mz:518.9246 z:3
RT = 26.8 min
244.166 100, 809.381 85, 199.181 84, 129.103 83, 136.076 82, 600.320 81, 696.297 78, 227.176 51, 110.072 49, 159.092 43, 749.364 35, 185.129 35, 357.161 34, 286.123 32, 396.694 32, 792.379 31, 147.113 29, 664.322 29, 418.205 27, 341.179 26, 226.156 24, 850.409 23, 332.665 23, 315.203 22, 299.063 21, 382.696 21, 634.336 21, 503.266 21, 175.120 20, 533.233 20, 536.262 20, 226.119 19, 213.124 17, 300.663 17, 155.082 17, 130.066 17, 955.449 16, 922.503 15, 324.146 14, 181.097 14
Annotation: y(1) +K = 147.11, y(2) +P = 244.17, y(3) +A = 315.20, y(5) +GM = 503.27, y(6) +P = 600.32, y(6)^2 = 300.66, b(2) +[Delta:H(2)C(2)]-VS = 213.12, b(4) +WH = 536.26, b(5) +Q = 664.32, b(5)^2 = 332.67, b(6) +Q = 792.38, b(6)^2 = 396.69, b(7) +Y = 955.45, y(1)-H2O = 129.10, y(2)-H2O = 226.16, a(2) = 185.13, int PG = 155.08, int PGM = 286.12, int WH = 324.15, int PGMA = 357.16, imm(H) = 110.07, imm(Y) = 136.08, imm(W) = 159.09
Proposed sequence: [Delta:H(2)C(2)]-VSWHQQYPGMAPK [85%]; other [15%]
Modifications: an acetaldehyde adduct on the N-terminus; Theoretical neutral mass: 1553.7449 Da; Mass error: +4.5 ppm; Bonds covered: 9 of 12

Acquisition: Sampled organism(s): Ursus arctos arctos. Sample conditions: material: blood plasma (EDTA); extract: 50K MWCO filter permeate. Proteins were cut into peptides with trypsin. Instrument: Q Exactive HF (fragmentation by HCD).